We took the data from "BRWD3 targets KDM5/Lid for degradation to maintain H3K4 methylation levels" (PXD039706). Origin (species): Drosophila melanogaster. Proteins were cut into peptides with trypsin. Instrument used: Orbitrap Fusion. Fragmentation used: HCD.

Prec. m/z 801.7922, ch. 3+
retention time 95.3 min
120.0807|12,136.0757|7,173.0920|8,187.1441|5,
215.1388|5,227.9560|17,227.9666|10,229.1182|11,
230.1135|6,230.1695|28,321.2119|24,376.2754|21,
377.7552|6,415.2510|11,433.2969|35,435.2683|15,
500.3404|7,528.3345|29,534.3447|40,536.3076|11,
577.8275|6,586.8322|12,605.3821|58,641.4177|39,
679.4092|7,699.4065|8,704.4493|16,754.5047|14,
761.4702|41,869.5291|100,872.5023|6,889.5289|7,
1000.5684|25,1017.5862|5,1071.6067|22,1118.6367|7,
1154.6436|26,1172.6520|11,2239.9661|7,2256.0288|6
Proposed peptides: {"(+229.16)-ANIILDMATLTGAQGVATGK(+229.16)": "very high"}
Modified residues: a TMT 6/10/11-plex tag on the N-terminus and a TMT 6/10/11-plex tag on K20; Molecular formula: C99[13C]8H185N25[15N]2O32S; Backbone bonds with an ion: 17 of 19; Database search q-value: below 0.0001; Source protein: Granny smith, isoform F (grsm, A0A0C4FEI8); Position in protein: 503-522; Protein's organism: Drosophila melanogaster
Annotated peaks: y1 376.2754; y2 433.2969; y3 534.3447; y4 605.3821; y5 704.4493; y6 761.4702; y7 889.5289; y9 1017.5862; y10 1118.6367; b2 415.2510; b3 528.3345; b4 641.4177; b5 754.5047; b6 869.5291; b7 1000.5684; b8 1071.6067; b9 1172.6520; y7-NH3 872.5023; b9-H2O 1154.6436; a3 500.3404; internal AT 173.0920; internal TL-CO 187.1441; internal TL 215.1388; internal LD 229.1182; internal TGA 230.1135; intact tag 230.1695